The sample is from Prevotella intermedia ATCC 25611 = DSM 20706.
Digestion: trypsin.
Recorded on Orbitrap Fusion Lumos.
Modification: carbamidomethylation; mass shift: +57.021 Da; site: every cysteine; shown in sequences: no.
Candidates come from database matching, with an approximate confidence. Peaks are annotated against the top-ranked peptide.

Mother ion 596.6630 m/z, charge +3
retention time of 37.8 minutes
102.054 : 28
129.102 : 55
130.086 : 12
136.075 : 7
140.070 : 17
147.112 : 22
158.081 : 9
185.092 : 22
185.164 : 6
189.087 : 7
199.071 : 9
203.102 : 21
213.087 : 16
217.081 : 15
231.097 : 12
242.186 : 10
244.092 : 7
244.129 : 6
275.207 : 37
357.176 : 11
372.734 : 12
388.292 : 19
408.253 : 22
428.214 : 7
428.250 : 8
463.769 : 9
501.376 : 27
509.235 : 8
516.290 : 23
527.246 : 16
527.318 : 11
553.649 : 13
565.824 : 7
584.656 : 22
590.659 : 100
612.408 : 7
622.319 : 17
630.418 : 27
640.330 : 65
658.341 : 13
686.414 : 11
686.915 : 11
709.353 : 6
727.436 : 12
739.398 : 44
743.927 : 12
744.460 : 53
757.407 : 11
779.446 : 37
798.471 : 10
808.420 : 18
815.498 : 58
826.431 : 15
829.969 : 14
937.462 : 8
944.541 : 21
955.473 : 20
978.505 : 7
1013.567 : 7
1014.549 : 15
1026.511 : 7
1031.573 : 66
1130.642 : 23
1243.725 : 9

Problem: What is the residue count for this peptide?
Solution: 16 amino acid residues.

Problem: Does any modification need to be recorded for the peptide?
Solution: No modification to report.

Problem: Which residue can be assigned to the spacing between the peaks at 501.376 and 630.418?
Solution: Measured gap 129.042 versus residue mass 129.043: a match to glutamate (E).

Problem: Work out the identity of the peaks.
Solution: y1 +K at 147.112, y2 +K at 275.207, y3 +I at 388.292, y4 +L at 501.376, y5 +E at 630.418, y6 +N at 744.460, y6 2+ at 372.734, y7 +A at 815.498, y7 2+ at 408.253, y8 +E at 944.541, y9 +S at 1031.573, y9 2+ at 516.290, y10 +V at 1130.642, y10 2+ at 565.824, y11 +L at 1243.725, y12 2+ +K at 686.414, y13 2+ +D at 743.927, y14 2+ +A at 779.446, y15 2+ +T at 829.969, y15 3+ at 553.649, b2 +ET at 231.097, b6 at 658.341, b7 +V at 757.407, y1-H2O at 129.102, y1-NH3 at 130.086, y5-H2O at 612.408, y6-NH3 at 727.436, y7-NH3 at 798.471, y8-H2O 2+ at 463.769, y9-H2O at 1013.567, y9-NH3 at 1014.549, b2-H2O at 213.087, b5-H2O at 527.246, b6-H2O at 640.330, b7-H2O at 739.398, b8-H2O at 826.431, b9-H2O at 955.473, b10-H2O at 1026.511, a1 at 102.054, a2 at 203.102, prec-H2O 3+ at 590.659, int. SE-CO at 189.087, int. SE-H2O at 199.071, int. SE at 217.081, int. KL at 242.186, int. NE at 244.092, int. DK at 244.129, int. NEL at 357.176, int. ANEL at 428.214, int. ADKL at 428.250, y12 2+ 13C at 686.915

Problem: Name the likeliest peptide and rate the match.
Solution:
  ETADKLVSEANELIKK | almost certain